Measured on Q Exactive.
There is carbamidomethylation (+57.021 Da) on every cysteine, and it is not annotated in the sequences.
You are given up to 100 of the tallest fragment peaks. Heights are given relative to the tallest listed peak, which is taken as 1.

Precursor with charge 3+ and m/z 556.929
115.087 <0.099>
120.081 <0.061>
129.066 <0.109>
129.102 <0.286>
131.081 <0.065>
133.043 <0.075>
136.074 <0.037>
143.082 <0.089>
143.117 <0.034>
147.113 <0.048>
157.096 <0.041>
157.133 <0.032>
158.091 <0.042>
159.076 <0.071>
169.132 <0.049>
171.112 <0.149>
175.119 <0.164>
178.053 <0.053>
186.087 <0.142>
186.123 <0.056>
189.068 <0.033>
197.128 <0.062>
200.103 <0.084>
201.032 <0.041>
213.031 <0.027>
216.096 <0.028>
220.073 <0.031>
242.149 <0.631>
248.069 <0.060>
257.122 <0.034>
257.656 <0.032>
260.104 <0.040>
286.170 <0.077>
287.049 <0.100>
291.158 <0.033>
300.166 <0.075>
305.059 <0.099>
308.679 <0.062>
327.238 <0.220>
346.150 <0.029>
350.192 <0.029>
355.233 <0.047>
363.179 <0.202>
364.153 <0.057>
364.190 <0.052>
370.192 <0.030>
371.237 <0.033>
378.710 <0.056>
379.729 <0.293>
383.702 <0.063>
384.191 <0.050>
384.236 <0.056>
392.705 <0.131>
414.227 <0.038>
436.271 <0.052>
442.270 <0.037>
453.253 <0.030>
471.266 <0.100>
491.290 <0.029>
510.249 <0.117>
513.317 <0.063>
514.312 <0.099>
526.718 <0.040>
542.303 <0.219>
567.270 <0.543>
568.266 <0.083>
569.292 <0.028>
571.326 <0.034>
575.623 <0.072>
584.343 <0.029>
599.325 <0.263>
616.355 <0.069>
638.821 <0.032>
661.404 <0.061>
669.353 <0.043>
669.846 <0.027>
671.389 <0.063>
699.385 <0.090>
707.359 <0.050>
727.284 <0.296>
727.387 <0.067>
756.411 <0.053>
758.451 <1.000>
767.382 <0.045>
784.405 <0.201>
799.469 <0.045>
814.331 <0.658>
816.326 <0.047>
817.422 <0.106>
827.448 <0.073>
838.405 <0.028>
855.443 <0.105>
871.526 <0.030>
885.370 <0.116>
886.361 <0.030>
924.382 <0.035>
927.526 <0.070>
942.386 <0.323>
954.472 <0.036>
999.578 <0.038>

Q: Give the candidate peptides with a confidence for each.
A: GRGISAGQGASCGFGMR
Confidence: confident

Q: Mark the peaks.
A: 175.119 = y1, 363.179 = y3, 510.249 = y4, 567.270 = y5, 364.153 = y6²⁺, 814.331 = y7, 885.370 = y8, 942.386 = y9, 384.236 = b4, 471.266 = b5, 542.303 = b6, 599.325 = b7, 300.166 = b7²⁺, 727.387 = b8, 784.405 = b9, 392.705 = b9²⁺, 855.443 = b10, 158.091 = y1-NH3, 346.150 = y3-NH3, 924.382 = y9-H2O, 526.718 = y10-H2O²⁺, 453.253 = b5-H2O, 291.158 = b7-H2O²⁺, 767.382 = b9-NH3, 383.702 = b9-H2O²⁺, 384.191 = b9-NH3²⁺, 514.312 = a6, 571.326 = a7, 699.385 = a8, 756.411 = a9, 827.448 = a10, 129.066 = internal-AG, 131.081 = internal-SA-CO, 143.117 = internal-GI-CO, 159.076 = internal-SA, 171.112 = internal-GI, 186.087 = internal-GQ, 189.068 = internal-GM, 216.096 = internal-SAG, 220.073 = internal-SC-CO, 248.069 = internal-SC, 257.122 = internal-AGQ, 120.081 = immonium F, 133.043 = immonium C(cam), 568.266 = y5 iso1, 886.361 = y8 iso1

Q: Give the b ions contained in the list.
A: b4, b5, b6, b7, b8, b9 and b10.

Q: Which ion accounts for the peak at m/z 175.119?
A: The peak at m/z 175.119 is assigned to y1, which represents the last residue (R), charge 1+.

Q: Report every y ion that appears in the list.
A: y1, y3, y4, y5, y6, y7, y8 and y9.

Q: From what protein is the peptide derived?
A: Large ribosomal subunit protein uL15c (RPL15, P25873), residues 100 to 116.